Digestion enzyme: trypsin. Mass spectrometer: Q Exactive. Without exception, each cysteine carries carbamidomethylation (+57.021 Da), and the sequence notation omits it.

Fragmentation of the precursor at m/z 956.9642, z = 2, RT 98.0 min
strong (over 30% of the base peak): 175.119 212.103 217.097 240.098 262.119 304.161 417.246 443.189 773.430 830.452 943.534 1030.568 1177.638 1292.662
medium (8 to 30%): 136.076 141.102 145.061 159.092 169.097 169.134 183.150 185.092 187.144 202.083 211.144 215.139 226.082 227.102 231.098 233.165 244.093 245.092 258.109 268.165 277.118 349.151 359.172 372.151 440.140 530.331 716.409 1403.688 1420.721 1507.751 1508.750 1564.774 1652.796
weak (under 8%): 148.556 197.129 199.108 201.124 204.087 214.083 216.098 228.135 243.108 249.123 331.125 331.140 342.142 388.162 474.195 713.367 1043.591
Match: FNSGSQDFSLGGWLLER (very high, 99%)
PTMs: none; Cleavages seen: 15 of 16; Measured neutral mass: 1911.914 Da
Fragment matches:
- 145.06: SG internal
- 159.09: immonium W
- 175.12: y1
- 201.12: SL internal
- 202.08: NS internal
- 216.10: SQ internal
- 228.14: LGG internal
- 244.09: QD internal
- 245.09: b2-NH3
- 262.12: b2
- 304.16: y2
- 331.13: SQD internal
- 331.14: b3-H2O
- 349.15: b3
- 388.16: b4-H2O
- 417.25: y3
- 530.33: y4
- 716.41: y5
- 773.43: y6
- 830.45: y7
- 943.53: y8
- 1030.57: y9
- 1177.64: y10
- 1292.66: y11
- 1403.69: y12-NH3
- 1420.72: y12
- 1507.75: y13
- 1508.75: y13 isotope
- 1564.77: y14